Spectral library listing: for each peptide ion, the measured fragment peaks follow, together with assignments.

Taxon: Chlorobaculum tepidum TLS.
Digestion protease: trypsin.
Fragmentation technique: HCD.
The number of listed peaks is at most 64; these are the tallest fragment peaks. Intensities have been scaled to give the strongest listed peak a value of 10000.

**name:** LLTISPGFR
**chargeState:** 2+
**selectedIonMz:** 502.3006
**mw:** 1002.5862
# mz	I(rel)	ion
185.165	270
187.144	1753	LT-CO internal
197.129	362	LT-H2O internal
199.180	4939	a2
201.123	190	IS internal
215.139	896	LT internal
227.175	1998	b2
228.134	107
235.108	136
238.634	255	y4^2
239.095	133
242.113	110	SPG internal
243.134	166
244.165	181
260.197	101
263.102	114
281.051	148
282.218	291
284.160	115	TIS-H2O internal
299.062	801
302.150	134	PGF internal
302.171	274	TIS internal
305.161	112	y2-NH3
310.213	1134	b3-H2O
319.177	103
328.223	717	b3
344.976	181
358.690	175
359.029	212
361.187	101
362.182	118	y3-NH3
365.193	128
379.209	216	y3
380.211	490	y7-H2O^2
395.302	435
397.245	176
415.036	311
416.230	119
423.297	130	b4-H2O
436.753	513	y8-H2O^2
450.750	359
459.235	1070	y4-NH3
476.262	2361	y4
484.315	128
493.294	141	precursor-H2O^2
533.284	170
545.282	171	y5-H2O
546.267	469	y5-NH3
563.293	5205	y5
658.365	102	y6-H2O
676.377	2600	y6
733.398	406
747.411	145
759.414	292	y7-H2O
760.401	109	y7-NH3
777.424	10000	y7
787.408	966
872.498	340	y8-H2O
890.507	1050	y8
Reliability: firm

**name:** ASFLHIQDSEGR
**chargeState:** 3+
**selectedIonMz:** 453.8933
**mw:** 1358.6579
# mz	I(rel)	ion
183.113	945
183.149	784
186.124	397
197.128	916
201.087	1295
201.123	600
207.113	3049	SF-CO internal
211.144	600
215.114	546	y2-NH3
215.139	623
216.134	494
217.082	392	SE internal
223.155	3696	LH-CO internal
232.140	3311	y2
233.164	911
234.124	983
234.145	1467
235.108	1293	SF internal
247.111	541
251.150	4897	LH internal
260.197	575
284.124	408
305.182	503
330.130	867
331.235	635
333.122	535
347.229	1197
361.183	795	y3
364.234	632	LHI internal
372.159	663
372.201	622
380.208	662
398.219	3069	FLH internal
401.167	827
421.261	609
421.734	598
442.241	1108
448.215	4419	y4
457.256	1019
460.312	444
462.220	561	y8-H2O^2
471.225	6465	y8^2
485.251	1436	SFLH internal
494.235	437	HIQD internal
506.240	851
517.337	443
527.767	1068	y9^2
556.285	1116	b5
563.242	2615	y5
573.398	492
589.318	473
601.302	701	y10^2
644.818	810	y11^2
646.357	692
660.356	2128
673.289	1423	y6-H2O
674.275	1725	y6-NH3
691.300	7397	y6
743.393	939
769.344	612
804.384	10000	y7
807.391	1172
941.443	4158	y8
1054.529	518	y9
Reliability: firm

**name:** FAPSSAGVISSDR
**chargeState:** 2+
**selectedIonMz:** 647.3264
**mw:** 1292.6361
# mz	I(rel)	ion
185.092	3716
191.118	3018	a2
204.134	764
213.086	692
217.133	6458
219.113	803	b2
219.148	740
228.134	1497	AGV internal
245.128	7237
254.114	2051
270.109	938
272.124	4301
287.172	651
290.147	630	y2
313.223	963
325.150	1066
343.161	1243	APSS internal
344.197	2682
351.169	895
360.155	1272	y3-NH3
360.664	669
369.176	763
374.170	787
374.204	626
377.179	947	y3
400.182	685	PSSAG internal
438.203	1596
443.266	693
464.210	1806	y4
471.257	761
480.253	817
488.248	994
499.251	1062	PSSAGV internal
512.250	1513
516.245	1474
538.273	3903	y11^2
545.268	2955
552.244	879
577.295	4902	y5
583.392	623
609.266	4461
615.313	727
616.305	5980
676.360	896	y6
677.366	1068
680.303	10000
704.321	4017
715.374	3294	y7-H2O
733.384	6029	y7
779.371	6075
804.420	3226	y8
841.379	2880
862.442	2109
891.452	6483	y9
926.437	1965
954.466	1086
959.493	2165
960.483	1046	y10-H2O
968.518	668
978.484	6222	y10
989.465	661
1001.771	728
1023.491	1860
1075.538	4942	y11
Reliability: firm

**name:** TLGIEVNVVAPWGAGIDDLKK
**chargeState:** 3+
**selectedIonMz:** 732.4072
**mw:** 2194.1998
# mz	I(rel)	ion
183.113	637
185.165	462
186.123	776	VN-CO internal
187.144	10000	a2
193.572	414
197.128	459	b2-H2O
198.808	424
199.144	500	VV internal
201.123	1423	EV-CO internal
207.413	428
208.850	437
214.118	1483	VN internal
215.139	2272	b2
229.118	884	EV internal
242.146	630
243.134	908	IE internal
256.145	1040	PW-CO internal
272.161	3245	b3
284.140	801	PW internal
300.155	1605	GIE internal
313.186	1400	VNV internal
325.150	688	EVN-H2O internal
332.684	602
341.160	662	PWG internal
343.160	925	EVN internal
359.170	540
369.181	479
371.229	768
412.221	600
442.228	1025	EVNV internal
477.165	450
486.256	618
513.267	695
600.325	1779	y11^2
612.332	1195
618.342	718	y5
635.845	757	y12^2
671.538	517
745.898	899
763.480	751
788.451	1924	y7
812.358	862
826.464	962	b8
859.492	773	y8
883.132	493
890.481	572
916.509	4070	y9
991.535	559
1053.538	1460
1065.572	587
1102.588	2264	y10
1199.642	9316	y11
1242.632	614
1263.085	563
1270.677	4104	y12
1369.748	2854	y13
1468.807	710	y14
Reliability: firm

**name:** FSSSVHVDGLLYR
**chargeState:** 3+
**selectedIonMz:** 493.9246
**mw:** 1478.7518
# mz	I(rel)	ion
183.112	445
183.149	707
185.128	417
185.164	1307
187.107	528	SV internal
197.128	473
201.123	768
207.112	5415	a2
209.139	2070	VH-CO internal
211.144	514
215.138	479
218.150	420
226.082	688
234.123	414
235.107	1588	b2
237.134	1812	VH internal
244.092	1942	SSS-H2O internal
244.165	1177
245.128	563
248.160	490
249.098	627
256.129	558
258.145	488
262.103	811	SSS internal
313.186	563
315.165	592
316.132	656
321.156	583	y2-NH3
323.172	826
324.167	494	SVH internal
338.183	884	y2
341.218	1504
352.161	508	HVD internal
383.205	575
411.198	1637	SSVH internal
430.267	541
436.754	1881
451.266	1049	y3
470.235	837
486.766	6597	y8^2
498.230	1294
507.269	752
510.265	826
536.301	533	y9^2
536.805	610	y9^2 M+1
550.298	420
557.376	446
559.292	587
579.817	809	y10^2
597.298	428
621.321	462
621.372	5264	y5
623.333	3171	y11^2
630.419	1288
645.334	667
648.836	758
658.344	615
666.848	3301	y12^2
729.487	1593
736.399	9287	y6
807.420	734
831.434	614
835.466	10000	y7
972.526	6846	y8
Reliability: firm